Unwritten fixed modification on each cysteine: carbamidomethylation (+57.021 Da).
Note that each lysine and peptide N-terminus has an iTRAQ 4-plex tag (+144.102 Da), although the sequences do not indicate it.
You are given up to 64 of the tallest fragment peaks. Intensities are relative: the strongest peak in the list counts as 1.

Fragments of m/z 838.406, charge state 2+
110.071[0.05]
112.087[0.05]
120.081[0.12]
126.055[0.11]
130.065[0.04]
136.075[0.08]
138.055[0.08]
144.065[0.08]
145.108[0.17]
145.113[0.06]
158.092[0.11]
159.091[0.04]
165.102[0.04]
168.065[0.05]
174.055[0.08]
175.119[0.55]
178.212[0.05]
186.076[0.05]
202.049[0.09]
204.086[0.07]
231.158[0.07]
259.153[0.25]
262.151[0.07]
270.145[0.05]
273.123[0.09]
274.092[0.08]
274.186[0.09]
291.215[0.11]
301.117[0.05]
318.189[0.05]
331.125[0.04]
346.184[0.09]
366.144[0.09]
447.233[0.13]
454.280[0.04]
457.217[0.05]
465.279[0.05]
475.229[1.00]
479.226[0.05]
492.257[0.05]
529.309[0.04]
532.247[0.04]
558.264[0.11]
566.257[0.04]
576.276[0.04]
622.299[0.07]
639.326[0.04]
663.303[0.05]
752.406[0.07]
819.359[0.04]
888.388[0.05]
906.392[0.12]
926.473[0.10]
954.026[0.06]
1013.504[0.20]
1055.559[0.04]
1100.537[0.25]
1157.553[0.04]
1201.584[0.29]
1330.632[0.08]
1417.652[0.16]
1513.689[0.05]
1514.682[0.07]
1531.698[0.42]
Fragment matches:
mz,ion
475.229,b3+
175.119,y1+
1201.584,y10+
259.153,b1+
1100.537,y9+
1013.504,y8+
145.108,whole tag
1417.652,y12+
447.233,a3+
906.392,b8-H2O+
120.081,F immonium
158.092,y1-NH3+
558.264,b4-H2O+
926.473,y7+
366.144,int. FW[+31.9898]
274.186,y2+
346.184,b2+
1330.632,y11+
752.406,y5+
231.158,a1+
622.299,y4-NH3+
318.189,a2+
492.257,y3+
112.087,R-NH3 immonium
457.217,b3-H2O+
663.303,b5+
479.226,int. LFW[+31.9898]
819.359,b7-H2O+
566.257,int. SLFW[+31.9898]
576.276,b4+
159.091,W immonium
639.326,y4+
Best candidate: NSETSSSSLFW[+31.9898]VR, 90%
Modified residues: dioxidation on W11 | Elemental formula: C69[13C]3H110N19[15N]O26 | Explained intensity: 67% | Bond coverage: 11 of 12 | Precursor neutral mass: 1674.797 Da | Residues whose order the peaks leave open: none

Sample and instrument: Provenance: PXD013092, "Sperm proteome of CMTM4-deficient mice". The material is from Mus musculus. Experimental condition: material: sperm; itraq mix: Cmtm4 knockout and wild type. The enzyme used for digestion was trypsin. Instrument: Q Exactive.